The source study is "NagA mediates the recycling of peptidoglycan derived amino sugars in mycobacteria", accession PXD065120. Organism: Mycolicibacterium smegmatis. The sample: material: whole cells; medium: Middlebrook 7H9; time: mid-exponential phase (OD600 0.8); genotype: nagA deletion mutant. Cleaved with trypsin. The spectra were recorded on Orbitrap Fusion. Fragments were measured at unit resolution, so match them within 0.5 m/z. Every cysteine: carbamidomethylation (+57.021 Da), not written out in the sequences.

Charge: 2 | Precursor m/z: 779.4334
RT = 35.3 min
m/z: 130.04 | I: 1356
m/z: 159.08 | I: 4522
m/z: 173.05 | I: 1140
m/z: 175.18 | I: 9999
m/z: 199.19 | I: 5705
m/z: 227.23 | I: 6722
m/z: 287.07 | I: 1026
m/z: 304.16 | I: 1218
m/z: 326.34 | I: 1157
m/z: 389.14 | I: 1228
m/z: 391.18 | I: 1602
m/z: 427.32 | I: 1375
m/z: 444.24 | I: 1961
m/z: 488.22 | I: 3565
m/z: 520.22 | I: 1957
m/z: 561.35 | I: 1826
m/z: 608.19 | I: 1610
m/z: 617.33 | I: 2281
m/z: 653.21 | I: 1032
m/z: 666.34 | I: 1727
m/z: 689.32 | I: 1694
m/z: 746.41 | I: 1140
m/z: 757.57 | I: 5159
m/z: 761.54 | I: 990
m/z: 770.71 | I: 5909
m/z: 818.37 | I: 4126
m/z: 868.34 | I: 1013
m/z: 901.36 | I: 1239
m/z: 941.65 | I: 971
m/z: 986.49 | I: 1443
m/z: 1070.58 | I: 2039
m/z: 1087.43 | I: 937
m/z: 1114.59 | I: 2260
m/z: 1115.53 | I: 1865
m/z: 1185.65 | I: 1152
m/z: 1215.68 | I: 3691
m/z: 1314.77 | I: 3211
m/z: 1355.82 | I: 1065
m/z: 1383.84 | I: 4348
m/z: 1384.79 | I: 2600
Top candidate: LIVTGATREEALER
Conf.: very high, 99%
Chemical formula: C66H116N20O23 | Precursor error: +0.0 ppm | From protein: Biotin-dependent acyl-coenzyme A carboxylase alpha3 subunit (accA3, I7G6G9) | Taxon: Mycolicibacterium smegmatis | Order not shown by the fragments: G5-R8, A11-L12
Assignments: 175.18 y(1), 304.16 y(2), 488.22 y(4), 617.33 y(5), 746.41 y(6), 666.34 y(12)²⁺, 227.23 b(2), 326.34 b(3), 427.32 b(4), 941.65 b(9), 1070.58 b(10), 1383.84 b(13), 287.07 y(2)-NH3, 986.49 y(8)-NH3, 1114.59 y(10)-NH3, 199.19 a(2), 1355.82 a(13), 770.71 precursor-H2O²⁺, 1115.53 y(10)-NH3 iso1, 1384.79 b(13) iso1